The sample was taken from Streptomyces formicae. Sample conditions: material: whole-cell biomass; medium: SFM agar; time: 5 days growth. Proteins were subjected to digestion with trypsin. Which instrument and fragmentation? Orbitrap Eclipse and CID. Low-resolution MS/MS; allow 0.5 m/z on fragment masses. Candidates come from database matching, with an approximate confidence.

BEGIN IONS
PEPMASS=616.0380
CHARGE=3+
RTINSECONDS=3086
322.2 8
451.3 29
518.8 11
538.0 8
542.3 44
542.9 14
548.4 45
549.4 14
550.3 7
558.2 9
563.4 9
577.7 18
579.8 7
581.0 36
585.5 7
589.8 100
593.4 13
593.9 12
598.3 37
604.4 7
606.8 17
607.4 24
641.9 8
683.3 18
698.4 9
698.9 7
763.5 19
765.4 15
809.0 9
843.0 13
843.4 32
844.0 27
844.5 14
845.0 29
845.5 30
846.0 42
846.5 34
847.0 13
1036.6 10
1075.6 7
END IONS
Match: (tmtpro)-K(tmtpro)AC(cam)DAAGIK(tmtpro) [0.90]
Modifications: a TMTpro tag on the N-terminus, a TMTpro tag on K1, carbamidomethylation on C3 and a TMTpro tag on K9; Precursor error: -2.3 ppm; Matched intensity: 16%; Residues the ladder does not order: K1-D4, A6-G7
Peaks accounted for: 542.3 b4 2+; 451.3 y1; 763.5 y5; 577.7 b5 2+; 698.4 b8 2+; 641.9 b7 2+